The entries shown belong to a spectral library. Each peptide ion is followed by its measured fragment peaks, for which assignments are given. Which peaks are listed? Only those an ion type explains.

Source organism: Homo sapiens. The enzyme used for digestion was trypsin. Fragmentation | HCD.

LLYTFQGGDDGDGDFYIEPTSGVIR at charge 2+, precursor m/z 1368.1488
729.426 : 999 "y7", 858.470 : 594 "y8", 971.550 : 233 "y9", 1281.685 : 195 "y11", 1134.614 : 156 "y10", 1969.875 : 155 "y19"
1453.730 : 149 "y13", 175.119 : 120 "y1", 227.176 : 78 "b2", 1625.789 : 68 "y15", 444.295 : 63 "y4", 136.076 : 62 "Imm-Y"
473.276 : 52 "b4-H2O", 120.081 : 51 "Imm-F", 1740.804 : 50 "y16", 638.357 : 45 "b5", 199.181 : 43 "a2", 840.466 : 42 "y8-H2O"
620.343 : 41 "b5-H2O"
Certainty: 0.99

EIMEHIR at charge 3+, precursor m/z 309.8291
425.262 : 999 "y3", 554.305 : 645 "y4", 288.203 : 587 "y2", 175.119 : 584 "y1", 343.176 : 348 "y5²⁺", 233.095 : 336 "internal ME-CO"
249.098 : 304 "internal EH-H2O", 213.135 : 250 "y3²⁺", 110.072 : 232 "Imm-H", 261.090 : 204 "internal ME", 536.296 : 153 "y4-H2O", 268.651 : 147 "y4-H2O²⁺"
398.151 : 111 "internal MEH", 215.139 : 93 "a2", 225.124 : 73 "b2-H2O", 267.108 : 34 "internal EH"
Certainty: 0.99

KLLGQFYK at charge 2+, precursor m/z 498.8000
129.102 : 999 "y1-H2O", 755.407 : 895 "y6", 868.491 : 617 "y7", 642.326 : 396 "y5", 136.076 : 217 "Imm-Y", 490.281 : 190 "precursor-NH3²⁺"
310.176 : 175 "y2", 457.242 : 172 "y3", 147.113 : 172 "y1", 130.086 : 119 "y1-NH3", 120.081 : 101 "Imm-F", 299.171 : 94 "internal LGQ"
242.186 : 90 "b2", 225.159 : 89 "b2-NH3", 333.155 : 84 "internal GQF", 446.241 : 51 "internal LGQF"
Certainty: 0.90

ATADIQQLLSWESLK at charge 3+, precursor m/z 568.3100
749.383 : 999 "y6", 101.072 : 790 "Imm-Q", 147.113 : 762 "y1", 129.102 : 695 "y1-H2O", 347.229 : 687 "y3", 145.097 : 618 "a2"
862.465 : 580 "y7", 159.092 : 578 "Imm-W", 130.086 : 483 "y1-NH3", 173.092 : 449 "b2", 662.351 : 419 "y5", 359.156 : 418 "b4"
472.242 : 378 "b5", 476.275 : 340 "y4", 260.196 : 328 "y2"
Certainty: 0.90